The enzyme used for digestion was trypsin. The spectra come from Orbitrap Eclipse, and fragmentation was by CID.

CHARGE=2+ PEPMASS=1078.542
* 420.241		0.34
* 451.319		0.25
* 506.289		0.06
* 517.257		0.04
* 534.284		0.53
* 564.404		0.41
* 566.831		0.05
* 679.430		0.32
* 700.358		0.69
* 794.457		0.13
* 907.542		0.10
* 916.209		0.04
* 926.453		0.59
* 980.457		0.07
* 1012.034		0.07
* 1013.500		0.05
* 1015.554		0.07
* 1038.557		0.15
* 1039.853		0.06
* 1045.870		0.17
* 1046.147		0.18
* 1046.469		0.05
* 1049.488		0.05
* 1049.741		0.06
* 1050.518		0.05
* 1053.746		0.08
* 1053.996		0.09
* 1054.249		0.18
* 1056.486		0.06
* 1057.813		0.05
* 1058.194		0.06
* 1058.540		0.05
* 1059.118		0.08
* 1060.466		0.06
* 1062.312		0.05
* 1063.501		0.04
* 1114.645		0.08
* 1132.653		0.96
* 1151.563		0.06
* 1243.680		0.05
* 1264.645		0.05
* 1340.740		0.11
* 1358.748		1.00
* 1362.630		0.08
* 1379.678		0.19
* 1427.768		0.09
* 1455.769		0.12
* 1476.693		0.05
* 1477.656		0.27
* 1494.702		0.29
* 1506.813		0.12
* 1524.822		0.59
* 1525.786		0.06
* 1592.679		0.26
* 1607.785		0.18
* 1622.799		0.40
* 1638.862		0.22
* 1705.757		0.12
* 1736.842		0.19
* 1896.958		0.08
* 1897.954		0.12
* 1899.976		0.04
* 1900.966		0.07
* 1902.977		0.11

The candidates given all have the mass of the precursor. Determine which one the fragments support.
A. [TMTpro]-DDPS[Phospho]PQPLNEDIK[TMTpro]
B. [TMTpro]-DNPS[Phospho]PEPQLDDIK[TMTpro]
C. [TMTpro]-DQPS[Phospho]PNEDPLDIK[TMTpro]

B - [TMTpro]-DNPS[Phospho]PEPQLDDIK[TMTpro]. Looking at matched b and y ions, we get 10 for A, 16 for B and 8 for C.

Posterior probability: 99%
Identified fragments: 420.241 = b1; 451.319 = y1; 506.289 = a2; 517.257 = b2-NH3; 534.284 = b2; 564.404 = y2; 566.831 = y7^2+; 679.430 = y3; 700.358 = b4-H3PO4; 794.457 = y4; 907.542 = y5; 926.453 = b6-H3PO4; 1114.645 = y7-H2O; 1132.653 = y7; 1151.563 = b8-H3PO4; 1243.680 = y8-H2O; 1264.645 = b9-H3PO4; 1340.740 = y9-H2O; 1358.748 = y9; 1362.630 = b9; 1379.678 = b10-H3PO4; 1427.768 = y10-H3PO4; 1477.656 = b10; 1494.702 = b11-H3PO4; 1524.822 = y11-H3PO4; 1592.679 = b11; 1607.785 = b12-H3PO4; 1622.799 = y11; 1638.862 = y12-H3PO4; 1705.757 = b12; 1736.842 = y12